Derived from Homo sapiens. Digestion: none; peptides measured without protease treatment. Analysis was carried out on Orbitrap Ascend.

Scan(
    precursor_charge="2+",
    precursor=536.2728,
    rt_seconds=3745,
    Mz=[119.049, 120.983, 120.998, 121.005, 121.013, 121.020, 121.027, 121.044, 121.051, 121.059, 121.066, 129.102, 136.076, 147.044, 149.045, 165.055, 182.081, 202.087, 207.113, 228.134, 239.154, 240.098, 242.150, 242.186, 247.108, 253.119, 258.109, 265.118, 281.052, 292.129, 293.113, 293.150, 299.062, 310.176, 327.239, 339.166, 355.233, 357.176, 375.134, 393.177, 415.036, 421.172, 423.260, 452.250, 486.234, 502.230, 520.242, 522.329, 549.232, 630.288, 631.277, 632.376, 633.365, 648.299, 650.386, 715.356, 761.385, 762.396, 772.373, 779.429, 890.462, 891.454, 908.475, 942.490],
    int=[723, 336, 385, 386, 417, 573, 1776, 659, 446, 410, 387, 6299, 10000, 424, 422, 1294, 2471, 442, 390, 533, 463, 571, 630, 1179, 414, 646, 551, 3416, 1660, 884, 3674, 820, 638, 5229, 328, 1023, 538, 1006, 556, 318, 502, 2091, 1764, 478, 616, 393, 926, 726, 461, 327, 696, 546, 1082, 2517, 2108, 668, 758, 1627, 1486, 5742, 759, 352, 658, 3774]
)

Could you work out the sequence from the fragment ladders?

The precursor appears at m/z 536.2728 with charge 2+; its neutral mass is 1070.531 Da.

With water plus a proton (19.018) as the starting point, the y ladder from the C-terminus reads:
y1 182.081: +163.063 = Y
y? 779.429: +597.348 = a gap, left open
y? 908.475: +129.046 = E
Going from the last y ion to the whole peptide (MH+): 163.06 = Y

Starting from a proton (1.007), the b series reads from the N-terminus:
b2 293.113: +292.106 = maybe E + Y; order not shown
b? 633.365: +340.252 = a gap, left open
b? 762.396: +129.031 = E
b? 890.462: +128.066 = Q
Step from the last b ion to MH+ less water: 163.07 = Y

Sequence with mass gaps: YE[340.252 Da]EQY.

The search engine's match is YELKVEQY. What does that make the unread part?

Gap 340.252 -> LKV (340.247)
Total: 1070.528 Da calculated, 1070.531 Da from the precursor.

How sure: confident
Explained peaks: 182.081 [y1]; 779.429 [y6]; 908.475 [y7]; 293.113 [b2]; 633.365 [b5]; 762.396 [b6]; 890.462 [b7]; 421.172 [y3-H2O]; 520.242 [y4-H2O]; 891.454 [y7-NH3]; 265.118 [a2]; 339.166 [int. VEQ-H2O]; 357.176 [int. VEQ]; 136.076 [Y immonium]
Further peaks fit a co-eluting peptide: GAYEQVIKY (2+), giving 292.129 [b3]; 310.176 [y2]; 423.260 [y3]; 522.329 [y4]; 549.232 [b5]; 648.299 [b6]; 650.386 [y5]; 761.385 [b7]; 942.490 [y7]